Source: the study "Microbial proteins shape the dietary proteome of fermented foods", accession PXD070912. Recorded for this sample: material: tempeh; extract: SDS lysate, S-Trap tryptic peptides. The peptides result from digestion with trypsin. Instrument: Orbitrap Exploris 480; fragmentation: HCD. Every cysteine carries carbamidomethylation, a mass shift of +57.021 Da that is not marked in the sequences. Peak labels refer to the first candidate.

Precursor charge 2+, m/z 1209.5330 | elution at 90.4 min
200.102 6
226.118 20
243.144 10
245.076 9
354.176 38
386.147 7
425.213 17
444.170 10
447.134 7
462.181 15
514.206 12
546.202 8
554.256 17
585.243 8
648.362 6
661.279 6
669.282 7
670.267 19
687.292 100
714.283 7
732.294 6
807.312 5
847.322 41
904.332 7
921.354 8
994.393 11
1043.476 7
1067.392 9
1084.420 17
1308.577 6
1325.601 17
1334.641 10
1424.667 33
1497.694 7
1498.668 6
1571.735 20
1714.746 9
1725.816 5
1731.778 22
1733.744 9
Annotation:
y4: 462.18
y6: 687.29
y7: 847.32
y8: 994.39
y11: 1334.64
y12: 1497.69
b5: 546.20
b7: 807.31
b8: 921.35
b9: 1084.42
b11: 1325.60
b12: 1424.67
b13: 1571.74
b14: 1731.78
y2-H2O: 245.08
y4-H2O: 444.17
y6-H2O: 669.28
y6-NH3: 670.27
b8-NH3: 904.33
b9-NH3: 1067.39
b11-NH3: 1308.58
b14-NH3: 1714.75
internal-QA: 200.10
internal-PQ: 226.12
internal-PQQ: 354.18
internal-CPQ: 386.15
internal-PQQA: 425.21
internal-SDDE: 447.13
internal-CPQQ: 514.21
internal-PQQAE: 554.26
Candidate: VSDDEFNNYKLVFCPQQAED, 0.99
Theoretical neutral mass: 2417.0482 Da
Intensity explained: 88%
Cleavages seen: 9 of 19
Precursor neutral mass: 2417.051 Da
Specificity: one end was not made by the enzyme
Residues the ladder does not order: V1-E5, F6-N7, K10-L11, P15-Q16, Q17-D20